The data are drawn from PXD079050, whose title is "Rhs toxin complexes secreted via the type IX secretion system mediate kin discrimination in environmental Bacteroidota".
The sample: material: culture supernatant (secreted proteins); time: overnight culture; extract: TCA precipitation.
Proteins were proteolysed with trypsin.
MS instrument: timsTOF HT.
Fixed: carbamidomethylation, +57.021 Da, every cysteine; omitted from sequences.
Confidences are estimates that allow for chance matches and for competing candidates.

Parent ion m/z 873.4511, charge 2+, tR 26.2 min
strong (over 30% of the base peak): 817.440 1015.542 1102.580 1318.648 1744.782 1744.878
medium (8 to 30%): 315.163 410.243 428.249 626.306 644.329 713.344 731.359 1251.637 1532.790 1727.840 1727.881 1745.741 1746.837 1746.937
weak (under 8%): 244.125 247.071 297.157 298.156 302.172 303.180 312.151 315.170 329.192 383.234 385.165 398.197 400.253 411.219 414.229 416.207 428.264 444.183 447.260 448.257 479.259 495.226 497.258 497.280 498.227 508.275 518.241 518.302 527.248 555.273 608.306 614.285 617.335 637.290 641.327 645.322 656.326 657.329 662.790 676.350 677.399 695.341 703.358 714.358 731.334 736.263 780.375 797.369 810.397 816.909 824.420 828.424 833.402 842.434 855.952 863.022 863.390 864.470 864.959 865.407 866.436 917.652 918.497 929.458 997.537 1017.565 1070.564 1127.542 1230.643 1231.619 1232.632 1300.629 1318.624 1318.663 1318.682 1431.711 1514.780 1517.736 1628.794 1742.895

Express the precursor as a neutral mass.
Take the m/z, subtract 1.00728, multiply what remains by 2, and you get 1744.888 Da.

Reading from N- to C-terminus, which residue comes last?
It is lysine (K).

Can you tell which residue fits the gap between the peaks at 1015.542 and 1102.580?
The spacing of 87.038 matches serine (S), whose residue mass is 87.032.

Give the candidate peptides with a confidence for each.
VNTISQ[+0.9840]SPTPTTAGSGVK
Conf.: 99%

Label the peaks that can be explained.
297.157 [b3-H2O], 302.172 [internal TIS], 315.163 [b3], 400.253 [a4], 410.243 [b4-H2O], 411.219 [b4-NH3], 428.249 [b4], 447.260 [y5], 497.280 [b5-H2O], 508.275 [y11++], 518.302 [y6], 626.306 [b6-H2O], 644.329 [b6], 703.358 [y8-NH3], 713.344 [b7-H2O], 731.359 [b7], 810.397 [b8-H2O], 817.440 [y9], 828.424 [b8], 918.497 [y10], 929.458 [b9], 997.537 [y11-H2O], 1015.542 [y11], 1102.580 [y12], 1127.542 [b11], 1231.619 [y13], 1232.632 [y13 13C], 1300.629 [y14-H2O], 1318.648 [y14], 1431.711 [y15], 1514.780 [y16-H2O], 1532.790 [y16], 1628.794 [y17-H2O]

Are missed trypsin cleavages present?
No site was missed.

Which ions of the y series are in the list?
y5, y6, y9, y10, y11, y12, y13, y14, y15 and y16.

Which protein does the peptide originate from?
Enoyl-[acyl-carrier-protein] reductase [NADH] (D1631_10210, A0A3M7LEK4), residues 187 to 204.

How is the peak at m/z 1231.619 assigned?
Ion y13 is the peak at m/z 1231.619: the last 13 residues (QSPTPTTAGSGVK), charge 1+.